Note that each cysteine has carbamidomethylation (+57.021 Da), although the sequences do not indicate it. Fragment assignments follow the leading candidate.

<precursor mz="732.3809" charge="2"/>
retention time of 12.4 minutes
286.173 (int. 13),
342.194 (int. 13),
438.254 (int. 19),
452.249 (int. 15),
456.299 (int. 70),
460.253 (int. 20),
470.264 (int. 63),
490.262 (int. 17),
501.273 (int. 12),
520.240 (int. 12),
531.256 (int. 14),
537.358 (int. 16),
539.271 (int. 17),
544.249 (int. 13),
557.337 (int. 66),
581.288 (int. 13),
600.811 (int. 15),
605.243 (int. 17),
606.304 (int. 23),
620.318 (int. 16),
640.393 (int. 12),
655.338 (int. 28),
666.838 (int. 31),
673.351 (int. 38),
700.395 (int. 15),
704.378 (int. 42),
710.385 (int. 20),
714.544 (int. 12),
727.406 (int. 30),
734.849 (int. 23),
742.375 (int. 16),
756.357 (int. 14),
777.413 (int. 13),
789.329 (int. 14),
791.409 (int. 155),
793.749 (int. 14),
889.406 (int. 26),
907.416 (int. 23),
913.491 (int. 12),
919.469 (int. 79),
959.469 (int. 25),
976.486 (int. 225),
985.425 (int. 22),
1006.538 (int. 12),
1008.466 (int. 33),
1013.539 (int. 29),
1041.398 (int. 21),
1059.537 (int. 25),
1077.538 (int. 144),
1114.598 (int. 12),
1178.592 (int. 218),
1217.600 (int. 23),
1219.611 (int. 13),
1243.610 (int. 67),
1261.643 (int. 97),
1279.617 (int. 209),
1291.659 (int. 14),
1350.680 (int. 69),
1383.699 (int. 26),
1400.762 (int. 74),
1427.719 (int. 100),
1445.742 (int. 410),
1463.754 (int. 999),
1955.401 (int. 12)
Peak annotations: b3 (286.173) | y4 (456.299) | b5-18 (470.264) | y10^2+ (539.271) | y5 (557.337) | y11-17^2+ (581.288) | b7-18 (655.338) | y13-18^2+ (666.838) | b7 (673.351) | y6 (704.378) | y7-64 (727.406) | b8-18 (742.375) | y7 (791.409) | b9-18 (889.406) | b9 (907.416) | y8 (919.469) | y9-17 (959.469) | y9 (976.486) | b10 (1008.466) | y10-64 (1013.539) | y10-18 (1059.537) | y10 (1077.538) | y11 (1178.592) | y12-18 (1261.643) | y12 (1279.617) | y13 (1350.680) | precursor (1463.754)
Best hit: LATTTGQSM(+15.99)TPIAR, 99%
Modified residues: oxidation on M9
Formula: C60H106N18O22S
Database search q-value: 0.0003
Order taken from the database: P11-R14

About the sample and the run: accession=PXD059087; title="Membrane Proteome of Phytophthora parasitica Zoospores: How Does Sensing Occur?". Taxonomy: Phytophthora nicotianae. The sample: material: zoospore cell body membrane fraction; time: zoospore stage; medium: V8 liquid medium, then 2% water agar for 7 days, zoospores released in water; extract: membrane-enriched (Mem-PER), SDS-PAGE gel band in-gel tryptic digest. The protease here was trypsin. Mass spectrometer: timsTOF Pro.